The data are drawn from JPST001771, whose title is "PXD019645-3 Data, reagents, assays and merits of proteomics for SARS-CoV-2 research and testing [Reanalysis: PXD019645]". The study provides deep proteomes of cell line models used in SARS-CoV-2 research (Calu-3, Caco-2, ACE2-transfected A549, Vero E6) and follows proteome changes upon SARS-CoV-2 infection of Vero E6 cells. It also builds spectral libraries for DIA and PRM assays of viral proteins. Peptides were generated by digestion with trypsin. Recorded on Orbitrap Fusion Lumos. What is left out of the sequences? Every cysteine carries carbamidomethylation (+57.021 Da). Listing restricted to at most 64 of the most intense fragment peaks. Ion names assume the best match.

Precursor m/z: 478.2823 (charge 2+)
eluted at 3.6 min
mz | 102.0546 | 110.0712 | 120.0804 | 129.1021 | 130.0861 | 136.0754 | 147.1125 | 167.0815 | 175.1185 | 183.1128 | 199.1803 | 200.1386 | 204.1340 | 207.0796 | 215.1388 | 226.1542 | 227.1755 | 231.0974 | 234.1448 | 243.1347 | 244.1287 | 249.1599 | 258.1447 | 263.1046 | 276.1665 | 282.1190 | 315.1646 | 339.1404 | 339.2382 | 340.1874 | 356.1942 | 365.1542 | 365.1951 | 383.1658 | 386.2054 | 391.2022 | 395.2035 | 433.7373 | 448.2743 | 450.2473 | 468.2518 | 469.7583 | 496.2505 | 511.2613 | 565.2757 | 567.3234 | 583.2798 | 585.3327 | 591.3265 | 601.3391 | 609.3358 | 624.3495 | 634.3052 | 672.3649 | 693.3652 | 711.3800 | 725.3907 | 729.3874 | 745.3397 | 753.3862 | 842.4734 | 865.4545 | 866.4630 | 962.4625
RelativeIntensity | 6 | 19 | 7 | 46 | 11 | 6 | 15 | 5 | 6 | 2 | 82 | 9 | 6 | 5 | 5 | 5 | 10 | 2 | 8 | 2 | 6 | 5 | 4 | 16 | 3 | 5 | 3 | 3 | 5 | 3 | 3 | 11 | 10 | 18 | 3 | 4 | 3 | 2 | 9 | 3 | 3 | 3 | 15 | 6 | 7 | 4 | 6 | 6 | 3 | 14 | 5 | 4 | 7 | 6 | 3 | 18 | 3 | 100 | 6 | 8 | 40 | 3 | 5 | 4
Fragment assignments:
110.0712 → H immonium
129.1021 → y1-H2O+
130.0861 → y1-NH3+
147.1125 → y1+
199.1803 → a2+
215.1388 → int(TI)
227.1755 → b2+
234.1448 → y2+
258.1447 → int(IGS)
282.1190 → int(GSH)
356.1942 → y7-H2O++
365.1951 → y7++
383.1658 → int(GSHT)
395.2035 → int(IGSH)
448.2743 → y4+
567.3234 → y5-H2O+
585.3327 → y5+
591.3265 → b6-H2O+
609.3358 → b6+
672.3649 → y6+
711.3800 → y7-H2O+
729.3874 → y7+
842.4734 → y8+
Sequence: LIGSHTISK, probability 99%
Formula: C42H74N12O13; Calculated monoisotopic mass: 954.5498 Da; Explained intensity: 66%; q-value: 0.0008; Observed mass: 954.550 Da